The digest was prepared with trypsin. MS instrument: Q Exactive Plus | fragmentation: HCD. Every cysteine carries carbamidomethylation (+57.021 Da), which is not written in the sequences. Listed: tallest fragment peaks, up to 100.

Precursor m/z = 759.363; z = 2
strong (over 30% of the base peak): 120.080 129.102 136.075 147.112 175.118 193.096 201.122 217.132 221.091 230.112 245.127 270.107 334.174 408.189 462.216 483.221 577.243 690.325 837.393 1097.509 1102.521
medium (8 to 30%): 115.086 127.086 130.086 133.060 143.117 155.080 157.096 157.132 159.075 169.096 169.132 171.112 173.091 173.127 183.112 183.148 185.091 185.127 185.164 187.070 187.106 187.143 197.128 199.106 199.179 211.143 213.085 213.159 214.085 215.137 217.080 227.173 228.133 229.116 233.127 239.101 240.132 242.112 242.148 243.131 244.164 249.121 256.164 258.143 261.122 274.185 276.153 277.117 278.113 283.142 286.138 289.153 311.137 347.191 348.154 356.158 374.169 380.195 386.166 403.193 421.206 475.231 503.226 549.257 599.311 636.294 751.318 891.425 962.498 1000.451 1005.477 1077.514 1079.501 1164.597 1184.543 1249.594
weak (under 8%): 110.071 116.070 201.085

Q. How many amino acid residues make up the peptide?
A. The peptide has 13 residues.

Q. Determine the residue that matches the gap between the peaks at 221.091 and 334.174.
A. A gap of 113.083 fits leucine or isoleucine (L/I), residue mass 113.084.

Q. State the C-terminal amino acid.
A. Residue: lysine (K).

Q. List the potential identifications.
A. GYLSPYFIN(+0.98)DAEK [99%]

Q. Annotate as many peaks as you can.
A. 120.08 [imm(F)], 129.10 [y1-H2O], 130.09 [y1-NH3], 136.08 [imm(Y)], 147.11 [y1], 193.10 [a2], 221.09 [b2], 258.14 [y2-H2O], 276.15 [y2], 334.17 [b3], 347.19 [y3], 348.15 [internal SPY], 403.19 [b4-H2O], 408.19 [internal PYF], 421.21 [b4], 462.22 [y4], 549.26 [y9(2+)], 577.24 [y5], 636.29 [internal PYFIN(+0.98)], 690.33 [y6], 837.39 [y7], 1000.45 [y8], 1079.50 [y9-H2O], 1097.51 [y9], 1184.54 [y10]

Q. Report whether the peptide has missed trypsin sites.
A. Missed cleavages: none.